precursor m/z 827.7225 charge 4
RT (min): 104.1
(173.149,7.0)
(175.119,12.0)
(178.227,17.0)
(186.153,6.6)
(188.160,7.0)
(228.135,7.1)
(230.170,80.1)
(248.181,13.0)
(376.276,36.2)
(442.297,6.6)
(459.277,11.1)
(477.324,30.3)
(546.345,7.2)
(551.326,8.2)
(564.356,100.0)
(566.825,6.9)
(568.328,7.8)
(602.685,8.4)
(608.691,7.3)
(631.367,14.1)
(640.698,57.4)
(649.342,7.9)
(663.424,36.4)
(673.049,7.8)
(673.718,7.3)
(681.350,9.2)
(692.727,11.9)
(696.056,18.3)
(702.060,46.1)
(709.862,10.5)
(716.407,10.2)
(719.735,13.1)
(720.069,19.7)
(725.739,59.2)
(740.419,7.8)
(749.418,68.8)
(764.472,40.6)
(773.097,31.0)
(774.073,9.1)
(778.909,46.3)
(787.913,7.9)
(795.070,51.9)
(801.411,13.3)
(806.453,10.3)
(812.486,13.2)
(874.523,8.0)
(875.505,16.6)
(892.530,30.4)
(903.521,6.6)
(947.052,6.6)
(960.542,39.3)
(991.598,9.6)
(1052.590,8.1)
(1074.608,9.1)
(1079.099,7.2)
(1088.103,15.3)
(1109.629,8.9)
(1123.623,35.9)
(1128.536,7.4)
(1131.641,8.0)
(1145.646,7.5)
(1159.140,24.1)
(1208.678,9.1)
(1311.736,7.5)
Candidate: (+229.16)-EK(+229.16)TGQEYK(+229.16)PGNPSAAAVQTVSTK(+229.16)
Conf.: firm
Other possibilities: none
Matched intensity: 66%; Protein: Bifunctional glutamate/proline--tRNA ligase (Eprs1, Q8CGC7); Taxon: Mus musculus; Measured neutral mass: 3306.861 Da; Residues the ladder does not order: E1-E6, Y7-K8, P9-G10
Marked peaks:
y1 376.28
y2 477.32
y3 564.36
y4 663.42
y5 764.47
y6 892.53
y7 991.60
b6 1131.64
b8^3+ 551.33
b10^2+ 903.52
b10^3+ 602.69
b11^2+ 960.54
b11^3+ 640.70
b12^3+ 673.05
b13^2+ 1052.59
b13^3+ 702.06
b14^2+ 1088.10
b14^3+ 725.74
b15^2+ 1123.62
b15^3+ 749.42
b16^2+ 1159.14
b16^3+ 773.10
b17^2+ 1208.68
y3-H2O 546.35
y6-NH3 875.51
b14-H2O^2+ 1079.10
int. VQ 228.14
cleaved tag 230.17

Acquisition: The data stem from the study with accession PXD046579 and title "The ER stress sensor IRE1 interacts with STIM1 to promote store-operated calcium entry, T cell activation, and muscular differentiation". The biological source of the sample is Mus musculus. Conditions of this sample: strain: mouse embryonic fibroblasts; material: cells; medium: 25 mM glucose medium; extract: Fe-NTA phosphopeptide enrichment; mixed genotypes: IRE1 knockout and IRE1 knockout with IRE1-HA re-expression. Enzyme used for proteolysis: trypsin. Instrument = Orbitrap Fusion Lumos; fragmentation = HCD.